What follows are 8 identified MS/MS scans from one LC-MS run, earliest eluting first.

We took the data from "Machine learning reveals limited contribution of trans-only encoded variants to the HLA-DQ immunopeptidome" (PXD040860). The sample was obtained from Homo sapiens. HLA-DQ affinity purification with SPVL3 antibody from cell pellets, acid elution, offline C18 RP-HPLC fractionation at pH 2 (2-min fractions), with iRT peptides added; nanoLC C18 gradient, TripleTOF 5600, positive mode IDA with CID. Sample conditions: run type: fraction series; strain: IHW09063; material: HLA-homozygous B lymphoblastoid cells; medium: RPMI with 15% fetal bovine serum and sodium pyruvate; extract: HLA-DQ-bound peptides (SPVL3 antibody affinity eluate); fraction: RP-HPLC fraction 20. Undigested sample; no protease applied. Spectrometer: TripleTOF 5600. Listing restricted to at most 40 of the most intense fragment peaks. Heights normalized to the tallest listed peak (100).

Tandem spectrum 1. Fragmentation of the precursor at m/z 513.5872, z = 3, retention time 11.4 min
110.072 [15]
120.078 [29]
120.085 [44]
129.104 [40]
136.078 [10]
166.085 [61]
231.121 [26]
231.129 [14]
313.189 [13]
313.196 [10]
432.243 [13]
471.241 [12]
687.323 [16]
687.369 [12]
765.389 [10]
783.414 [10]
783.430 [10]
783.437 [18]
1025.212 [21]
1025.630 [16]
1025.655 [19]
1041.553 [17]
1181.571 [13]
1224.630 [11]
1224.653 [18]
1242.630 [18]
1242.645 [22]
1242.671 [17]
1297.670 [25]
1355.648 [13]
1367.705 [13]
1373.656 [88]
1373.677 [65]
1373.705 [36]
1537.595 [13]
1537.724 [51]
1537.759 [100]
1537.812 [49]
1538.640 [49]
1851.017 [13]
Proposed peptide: SPKHAYVKDDTMF
Assignment confidence: good, 90%
Modified residues: none; Formula: C69H103N17O21S; Precursor mass error: +10.6 ppm; Backbone bonds with an ion: 4 of 12; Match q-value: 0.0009
Peak identities:
110.072 [15] [H immonium]
120.078 [29] [F immonium]
120.085 [44] [?]
129.104 [40] [?]
136.078 [10] [Y immonium]
166.085 [61] [y(1)]
231.121 [26] [?]
231.129 [14] [?]
313.189 [13] [b(3)]
313.196 [10] [?]
432.243 [13] [b(4)-H2O]
471.241 [12] [int(HAYV)]
687.323 [16] [b(12)++]
687.369 [12] [?]
765.389 [10] [b(7)-H2O]
783.414 [10] [b(7)]
783.430 [10] [?]
783.437 [18] [?]
1025.212 [21] [?]
1025.630 [16] [?]
1025.655 [19] [?]
1041.553 [17] [?]
1181.571 [13] [?]
1224.630 [11] [b(11)-H2O]
1224.653 [18] [?]
1242.630 [18] [b(11)]
1242.645 [22] [?]
1242.671 [17] [?]
1297.670 [25] [?]
1355.648 [13] [b(12)-H2O]
1367.705 [13] [?]
1373.656 [88] [b(12)]
1373.677 [65] [?]
1373.705 [36] [?]
1537.595 [13] [?]
1537.724 [51] [?]
1537.759 [100] [?]
1537.812 [49] [?]
1538.640 [49] [?]
1851.017 [13] [?]

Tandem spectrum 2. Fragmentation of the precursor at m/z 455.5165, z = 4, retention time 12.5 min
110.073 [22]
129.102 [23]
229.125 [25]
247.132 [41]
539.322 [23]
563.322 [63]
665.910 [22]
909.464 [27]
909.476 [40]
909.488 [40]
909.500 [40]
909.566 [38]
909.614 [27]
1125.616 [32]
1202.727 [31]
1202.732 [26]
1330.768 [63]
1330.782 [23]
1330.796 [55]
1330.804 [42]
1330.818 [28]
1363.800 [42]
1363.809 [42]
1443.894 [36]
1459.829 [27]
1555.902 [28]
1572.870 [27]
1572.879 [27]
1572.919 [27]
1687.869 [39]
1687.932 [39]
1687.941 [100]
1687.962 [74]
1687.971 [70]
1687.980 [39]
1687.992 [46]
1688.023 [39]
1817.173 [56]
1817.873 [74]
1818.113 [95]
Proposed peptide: KKAYKQVKIDQIEDL
Assignment confidence: good, 90%
Modified residues: none; Formula: C82H139N21O25; Precursor mass error: +6.5 ppm; Backbone bonds with an ion: 6 of 14; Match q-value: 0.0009
Peak identities:
110.073 [22] [?]
129.102 [23] [b(2)++]
229.125 [25] [y(2)-H2O]
247.132 [41] [y(2)]
539.322 [23] [?]
563.322 [63] [b(14)+++]
665.910 [22] [b(11)++]
909.464 [27] [?]
909.476 [40] [?]
909.488 [40] [?]
909.500 [40] [?]
909.566 [38] [?]
909.614 [27] [?]
1125.616 [32] [?]
1202.727 [31] [b(10)]
1202.732 [26] [?]
1330.768 [63] [?]
1330.782 [23] [b(11)]
1330.796 [55] [?]
1330.804 [42] [?]
1330.818 [28] [?]
1363.800 [42] [?]
1363.809 [42] [?]
1443.894 [36] [b(12)]
1459.829 [27] [?]
1555.902 [28] [b(13)-NH3]
1572.870 [27] [?]
1572.879 [27] [?]
1572.919 [27] [b(13)]
1687.869 [39] [?]
1687.932 [39] [?]
1687.941 [100] [b(14)]
1687.962 [74] [?]
1687.971 [70] [?]
1687.980 [39] [?]
1687.992 [46] [?]
1688.023 [39] [?]
1817.173 [56] [?]
1817.873 [74] [?]
1818.113 [95] [?]

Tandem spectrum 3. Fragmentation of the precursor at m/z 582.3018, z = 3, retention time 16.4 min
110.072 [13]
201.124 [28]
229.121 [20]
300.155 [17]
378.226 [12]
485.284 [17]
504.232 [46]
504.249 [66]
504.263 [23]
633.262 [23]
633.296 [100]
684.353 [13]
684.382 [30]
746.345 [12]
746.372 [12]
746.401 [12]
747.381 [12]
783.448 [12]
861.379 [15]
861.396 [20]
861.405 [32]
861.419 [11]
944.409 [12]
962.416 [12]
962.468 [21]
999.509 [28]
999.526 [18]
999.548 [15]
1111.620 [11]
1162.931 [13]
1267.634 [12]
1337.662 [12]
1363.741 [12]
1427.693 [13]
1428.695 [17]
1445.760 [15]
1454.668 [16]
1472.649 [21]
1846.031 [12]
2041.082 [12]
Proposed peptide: ADLQKQVTDLEAERE
Assignment confidence: firm, 99%
Modified residues: none; Formula: C72H121N21O29; Precursor mass error: +11.3 ppm; Backbone bonds with an ion: 7 of 14; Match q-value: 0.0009
Peak identities:
110.072 [13] [?]
201.124 [28] [int(VT)]
229.121 [20] [int(DL)]
300.155 [17] [b(3)]
378.226 [12] [?]
485.284 [17] [int(DLQK)]
504.232 [46] [?]
504.249 [66] [y(4)]
504.263 [23] [?]
633.262 [23] [?]
633.296 [100] [y(5)]
684.353 [13] [b(6)]
684.382 [30] [?]
746.345 [12] [?]
746.372 [12] [y(6)]
746.401 [12] [?]
747.381 [12] [?]
783.448 [12] [b(7)]
861.379 [15] [?]
861.396 [20] [y(7)]
861.405 [32] [?]
861.419 [11] [?]
944.409 [12] [y(8)-H2O]
962.416 [12] [?]
962.468 [21] [y(8)]
999.509 [28] [b(9)]
999.526 [18] [?]
999.548 [15] [?]
1111.620 [11] [?]
1162.931 [13] [?]
1267.634 [12] [?]
1337.662 [12] [?]
1363.741 [12] [?]
1427.693 [13] [y(12)-H2O]
1428.695 [17] [y(12)-NH3]
1445.760 [15] [y(12)]
1454.668 [16] [?]
1472.649 [21] [?]
1846.031 [12] [?]
2041.082 [12] [?]

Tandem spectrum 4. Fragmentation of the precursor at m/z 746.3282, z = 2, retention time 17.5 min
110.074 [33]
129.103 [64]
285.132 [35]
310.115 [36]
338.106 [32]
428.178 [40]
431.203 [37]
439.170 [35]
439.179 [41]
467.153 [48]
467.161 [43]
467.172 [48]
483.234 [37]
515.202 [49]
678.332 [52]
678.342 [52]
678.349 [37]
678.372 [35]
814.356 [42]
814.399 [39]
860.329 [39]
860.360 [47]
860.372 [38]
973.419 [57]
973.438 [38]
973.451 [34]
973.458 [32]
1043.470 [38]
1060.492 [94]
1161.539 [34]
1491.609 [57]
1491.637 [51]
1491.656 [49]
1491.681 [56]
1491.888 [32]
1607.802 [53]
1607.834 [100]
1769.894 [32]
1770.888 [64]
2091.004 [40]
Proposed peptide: TDNTSLDDFHVNGG
Assignment confidence: good, 90%
Modified residues: none; Formula: C61H90N18O26; Precursor mass error: +9.7 ppm; Backbone bonds with an ion: 5 of 13; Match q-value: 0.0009
Peak identities:
110.074 [33] [H immonium]
129.103 [64] [?]
285.132 [35] [?]
310.115 [36] [?]
338.106 [32] [?]
428.178 [40] [?]
431.203 [37] [?]
439.170 [35] [?]
439.179 [41] [?]
467.153 [48] [?]
467.161 [43] [?]
467.172 [48] [?]
483.234 [37] [y(5)]
515.202 [49] [?]
678.332 [52] [?]
678.342 [52] [?]
678.349 [37] [?]
678.372 [35] [?]
814.356 [42] [?]
814.399 [39] [?]
860.329 [39] [?]
860.360 [47] [y(8)]
860.372 [38] [?]
973.419 [57] [?]
973.438 [38] [y(9)]
973.451 [34] [?]
973.458 [32] [?]
1043.470 [38] [y(10)-NH3]
1060.492 [94] [y(10)]
1161.539 [34] [y(11)]
1491.609 [57] [?]
1491.637 [51] [precursor]
1491.656 [49] [?]
1491.681 [56] [?]
1491.888 [32] [?]
1607.802 [53] [?]
1607.834 [100] [?]
1769.894 [32] [?]
1770.888 [64] [?]
2091.004 [40] [?]

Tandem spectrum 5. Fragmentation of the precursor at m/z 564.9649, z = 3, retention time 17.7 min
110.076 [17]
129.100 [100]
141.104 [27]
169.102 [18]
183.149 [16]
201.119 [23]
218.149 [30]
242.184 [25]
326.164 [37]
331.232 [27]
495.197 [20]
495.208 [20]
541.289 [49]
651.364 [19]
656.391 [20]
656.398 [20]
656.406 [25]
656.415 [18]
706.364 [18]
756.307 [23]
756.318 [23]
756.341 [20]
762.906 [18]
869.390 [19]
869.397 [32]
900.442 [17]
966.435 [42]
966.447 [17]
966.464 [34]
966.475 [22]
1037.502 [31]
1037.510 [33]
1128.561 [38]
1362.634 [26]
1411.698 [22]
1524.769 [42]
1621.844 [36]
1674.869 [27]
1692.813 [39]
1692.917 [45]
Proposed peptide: APINFHQNDPVEIKA
Assignment confidence: good, 90%
Modified residues: none; Formula: C76H117N21O23; Precursor mass error: +5.8 ppm; Backbone bonds with an ion: 6 of 14; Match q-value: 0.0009
Peak identities:
110.076 [17] [?]
129.100 [100] [?]
141.104 [27] [a(2)]
169.102 [18] [b(2)]
183.149 [16] [?]
201.119 [23] [y(2)-NH3]
218.149 [30] [y(2)]
242.184 [25] [?]
326.164 [37] [?]
331.232 [27] [y(3)]
495.197 [20] [int(HQND)]
495.208 [20] [?]
541.289 [49] [y(14)+++]
651.364 [19] [?]
656.391 [20] [?]
656.398 [20] [y(6)]
656.406 [25] [?]
656.415 [18] [?]
706.364 [18] [y(12)++]
756.307 [23] [?]
756.318 [23] [?]
756.341 [20] [?]
762.906 [18] [y(13)++]
869.390 [19] [?]
869.397 [32] [?]
900.442 [17] [?]
966.435 [42] [?]
966.447 [17] [?]
966.464 [34] [?]
966.475 [22] [?]
1037.502 [31] [b(9)]
1037.510 [33] [?]
1128.561 [38] [?]
1362.634 [26] [b(12)]
1411.698 [22] [y(12)]
1524.769 [42] [y(13)]
1621.844 [36] [y(14)]
1674.869 [27] [?]
1692.813 [39] [?]
1692.917 [45] [?]

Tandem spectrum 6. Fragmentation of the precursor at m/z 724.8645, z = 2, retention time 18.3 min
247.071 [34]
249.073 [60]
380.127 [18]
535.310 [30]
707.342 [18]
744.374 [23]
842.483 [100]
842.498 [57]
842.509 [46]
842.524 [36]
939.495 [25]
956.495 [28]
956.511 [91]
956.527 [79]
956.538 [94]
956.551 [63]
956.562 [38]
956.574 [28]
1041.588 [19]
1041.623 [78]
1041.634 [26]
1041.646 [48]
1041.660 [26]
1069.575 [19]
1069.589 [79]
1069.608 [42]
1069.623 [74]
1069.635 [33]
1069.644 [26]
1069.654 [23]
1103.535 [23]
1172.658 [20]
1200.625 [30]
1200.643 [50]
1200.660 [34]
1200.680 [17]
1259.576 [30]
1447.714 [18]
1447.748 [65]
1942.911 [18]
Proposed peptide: IVLRGSTDNLMDD
Assignment confidence: good, 90%
Modified residues: none; Formula: C59H101N17O23S; Precursor mass error: +11.6 ppm; Backbone bonds with an ion: 4 of 12; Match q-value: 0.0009
Peak identities:
247.071 [34] [?]
249.073 [60] [y(2)]
380.127 [18] [?]
535.310 [30] [b(10)++]
707.342 [18] [?]
744.374 [23] [?]
842.483 [100] [b(8)]
842.498 [57] [?]
842.509 [46] [?]
842.524 [36] [?]
939.495 [25] [b(9)-NH3]
956.495 [28] [?]
956.511 [91] [b(9)]
956.527 [79] [?]
956.538 [94] [?]
956.551 [63] [?]
956.562 [38] [?]
956.574 [28] [?]
1041.588 [19] [?]
1041.623 [78] [a(10)]
1041.634 [26] [?]
1041.646 [48] [?]
1041.660 [26] [?]
1069.575 [19] [?]
1069.589 [79] [?]
1069.608 [42] [b(10)]
1069.623 [74] [?]
1069.635 [33] [?]
1069.644 [26] [?]
1069.654 [23] [?]
1103.535 [23] [?]
1172.658 [20] [a(11)]
1200.625 [30] [?]
1200.643 [50] [b(11)]
1200.660 [34] [?]
1200.680 [17] [?]
1259.576 [30] [?]
1447.714 [18] [?]
1447.748 [65] [?]
1942.911 [18] [?]

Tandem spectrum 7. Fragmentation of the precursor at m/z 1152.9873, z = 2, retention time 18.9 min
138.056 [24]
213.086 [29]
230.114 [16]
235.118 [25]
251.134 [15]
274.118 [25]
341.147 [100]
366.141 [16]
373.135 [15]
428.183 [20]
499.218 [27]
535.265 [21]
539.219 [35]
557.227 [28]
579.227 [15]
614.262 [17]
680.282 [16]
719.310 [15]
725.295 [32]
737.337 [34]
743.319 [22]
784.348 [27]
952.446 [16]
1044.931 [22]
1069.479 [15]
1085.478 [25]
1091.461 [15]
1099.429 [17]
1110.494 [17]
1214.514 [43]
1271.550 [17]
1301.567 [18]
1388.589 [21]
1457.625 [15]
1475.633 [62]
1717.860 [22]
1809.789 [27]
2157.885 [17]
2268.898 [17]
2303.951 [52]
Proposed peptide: ESPDQWSSSSPHSNVSDWSEG
Assignment confidence: good, 90%
Modified residues: none; Formula: C96H133N27O40; Precursor mass error: +17.2 ppm; Backbone bonds with an ion: 8 of 20; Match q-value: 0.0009
Peak identities:
138.056 [24] [?]
213.086 [29] [?]
230.114 [16] [?]
235.118 [25] [?]
251.134 [15] [?]
274.118 [25] [y(3)-H2O]
341.147 [100] [int(PDQ)]
366.141 [16] [?]
373.135 [15] [?]
428.183 [20] [int(SPDQ)]
499.218 [27] [?]
535.265 [21] [int(PHSNV)]
539.219 [35] [b(5)-H2O]
557.227 [28] [b(5)]
579.227 [15] [?]
614.262 [17] [int(PDQWS)]
680.282 [16] [y(6)]
719.310 [15] [?]
725.295 [32] [b(6)-H2O]
737.337 [34] [?]
743.319 [22] [b(6)]
784.348 [27] [?]
952.446 [16] [?]
1044.931 [22] [y(19)++]
1069.479 [15] [?]
1085.478 [25] [?]
1091.461 [15] [b(10)]
1099.429 [17] [y(10)-H2O]
1110.494 [17] [?]
1214.514 [43] [y(11)]
1271.550 [17] [?]
1301.567 [18] [y(12)]
1388.589 [21] [y(13)]
1457.625 [15] [y(14)-H2O]
1475.633 [62] [y(14)]
1717.860 [22] [?]
1809.789 [27] [b(17)-H2O]
2157.885 [17] [y(20)-H2O]
2268.898 [17] [?]
2303.951 [52] [?]

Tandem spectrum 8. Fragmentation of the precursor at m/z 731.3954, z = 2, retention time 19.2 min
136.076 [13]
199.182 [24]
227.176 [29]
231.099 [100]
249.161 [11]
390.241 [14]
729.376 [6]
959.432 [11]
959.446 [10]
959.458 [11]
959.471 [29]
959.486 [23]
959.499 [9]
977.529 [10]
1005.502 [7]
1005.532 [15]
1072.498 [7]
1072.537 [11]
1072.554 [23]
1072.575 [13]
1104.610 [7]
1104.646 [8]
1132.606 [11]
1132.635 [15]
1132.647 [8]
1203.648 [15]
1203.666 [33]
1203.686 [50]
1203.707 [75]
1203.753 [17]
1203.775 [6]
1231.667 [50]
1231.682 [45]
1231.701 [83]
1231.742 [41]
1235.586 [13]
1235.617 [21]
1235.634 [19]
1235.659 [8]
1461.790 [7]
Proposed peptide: LIYLGSNRASGVPD
Assignment confidence: good, 90%
Modified residues: none; Formula: C64H104N18O21; Precursor mass error: +9.5 ppm; Backbone bonds with an ion: 5 of 13; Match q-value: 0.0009
Peak identities:
136.076 [13] [Y immonium]
199.182 [24] [a(2)]
227.176 [29] [b(2)]
231.099 [100] [y(2)]
249.161 [11] [?]
390.241 [14] [b(3)]
729.376 [6] [?]
959.432 [11] [?]
959.446 [10] [?]
959.458 [11] [y(10)]
959.471 [29] [?]
959.486 [23] [?]
959.499 [9] [?]
977.529 [10] [?]
1005.502 [7] [?]
1005.532 [15] [?]
1072.498 [7] [?]
1072.537 [11] [y(11)]
1072.554 [23] [?]
1072.575 [13] [?]
1104.610 [7] [a(11)]
1104.646 [8] [?]
1132.606 [11] [b(11)]
1132.635 [15] [?]
1132.647 [8] [?]
1203.648 [15] [?]
1203.666 [33] [?]
1203.686 [50] [a(12)]
1203.707 [75] [?]
1203.753 [17] [?]
1203.775 [6] [?]
1231.667 [50] [?]
1231.682 [45] [b(12)]
1231.701 [83] [?]
1231.742 [41] [?]
1235.586 [13] [y(12)]
1235.617 [21] [?]
1235.634 [19] [?]
1235.659 [8] [?]
1461.790 [7] [precursor]